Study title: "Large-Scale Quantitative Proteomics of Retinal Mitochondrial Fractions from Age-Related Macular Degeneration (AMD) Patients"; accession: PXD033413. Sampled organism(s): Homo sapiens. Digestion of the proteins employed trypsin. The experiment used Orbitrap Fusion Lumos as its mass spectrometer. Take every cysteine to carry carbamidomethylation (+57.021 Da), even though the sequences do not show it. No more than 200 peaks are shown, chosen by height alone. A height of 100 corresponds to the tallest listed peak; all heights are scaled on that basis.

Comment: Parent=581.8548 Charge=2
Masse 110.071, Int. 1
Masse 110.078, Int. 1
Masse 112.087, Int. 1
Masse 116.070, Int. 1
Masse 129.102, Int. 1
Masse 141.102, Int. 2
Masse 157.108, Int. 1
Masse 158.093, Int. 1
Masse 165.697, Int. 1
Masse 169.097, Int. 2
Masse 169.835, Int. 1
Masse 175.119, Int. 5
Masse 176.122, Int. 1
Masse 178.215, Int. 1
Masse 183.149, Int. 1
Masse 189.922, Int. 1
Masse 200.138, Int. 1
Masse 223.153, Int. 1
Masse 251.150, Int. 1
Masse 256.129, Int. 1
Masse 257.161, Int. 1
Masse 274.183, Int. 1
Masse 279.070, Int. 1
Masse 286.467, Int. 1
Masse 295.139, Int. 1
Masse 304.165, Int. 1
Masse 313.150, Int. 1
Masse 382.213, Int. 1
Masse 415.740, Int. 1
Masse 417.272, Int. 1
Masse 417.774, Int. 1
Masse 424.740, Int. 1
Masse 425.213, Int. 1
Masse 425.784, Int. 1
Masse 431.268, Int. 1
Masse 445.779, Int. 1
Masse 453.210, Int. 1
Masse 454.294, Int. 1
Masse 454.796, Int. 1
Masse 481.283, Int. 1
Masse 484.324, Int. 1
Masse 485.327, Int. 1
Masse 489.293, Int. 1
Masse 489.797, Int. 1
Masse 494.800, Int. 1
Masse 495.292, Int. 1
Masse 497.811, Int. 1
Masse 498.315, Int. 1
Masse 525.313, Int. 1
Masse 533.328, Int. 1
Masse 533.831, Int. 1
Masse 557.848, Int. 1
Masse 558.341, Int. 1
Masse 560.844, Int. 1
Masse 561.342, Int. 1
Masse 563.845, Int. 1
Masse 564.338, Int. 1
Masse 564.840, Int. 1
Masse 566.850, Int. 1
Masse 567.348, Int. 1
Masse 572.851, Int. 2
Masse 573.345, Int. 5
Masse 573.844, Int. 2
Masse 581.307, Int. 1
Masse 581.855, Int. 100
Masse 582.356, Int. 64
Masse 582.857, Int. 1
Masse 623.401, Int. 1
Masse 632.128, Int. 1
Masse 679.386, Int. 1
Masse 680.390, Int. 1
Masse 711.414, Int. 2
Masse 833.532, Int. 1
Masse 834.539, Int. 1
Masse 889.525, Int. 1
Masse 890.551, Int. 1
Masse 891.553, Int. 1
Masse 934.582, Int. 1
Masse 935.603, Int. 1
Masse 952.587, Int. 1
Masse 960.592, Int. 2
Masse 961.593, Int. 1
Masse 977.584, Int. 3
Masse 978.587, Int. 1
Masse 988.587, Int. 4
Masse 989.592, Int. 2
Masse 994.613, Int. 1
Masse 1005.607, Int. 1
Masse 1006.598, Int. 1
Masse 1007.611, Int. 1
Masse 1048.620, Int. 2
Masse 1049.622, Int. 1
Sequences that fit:
- PASGPIRPIVR - 99%
Formula: C52H91N17O13
Mass error: -2.7 ppm
Matched intensity: 94%
Bonds covered: 7 of 10
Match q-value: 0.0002
Protein: Large ribosomal subunit protein eL13 (RPL13, P26373)
Location: 50-60
Taxon: Homo sapiens
Neutral mass: 1161.695 Da
Order not fixed by the main ion series: P5-R7, P8-I9
Fragment assignments: 112.087 (immonium R-17); 141.102 (a2); 157.108 (y1-18); 158.093 (y1-17); 169.097 (b2); 175.119 (y1); 176.122 (y1+i); 256.129 (b3); 257.161 (y2-17); 274.183 (y2); 295.139 (b4-18); 313.150 (b4); 417.272 (y7-17^2); 417.774 (y7-17^2+i); 425.784 (y7^2); 445.779 (y8-17^2); 454.294 (y8^2); 454.796 (y8^2+i); 484.324 (y4); 485.327 (y4+i); 489.293 (y9-17^2); 489.797 (y9-17^2+i); 494.800 (b10^2); 497.811 (y9^2); 498.315 (y9^2+i); 533.328 (y10^2); 533.831 (y10^2+i); 572.851 (p-18^2); 573.345 (p-17^2); 573.844 (p-17^2+i); 581.855 (p^2); 582.356 (p^2+i); 582.857 (p^2+2i); 623.401 (y5-17); 679.386 (b7); 680.390 (b7+i); 833.532 (y7-17); 834.539 (y7-17+i); 889.525 (b9); 890.551 (y8-17); 891.553 (y8-17+i); 960.592 (a10); 961.593 (a10+i); 977.584 (y9-17); 978.587 (y9-17+i); 988.587 (b10); 989.592 (b10+i); 994.613 (y9); 1048.620 (y10-17); 1049.622 (y10-17+i)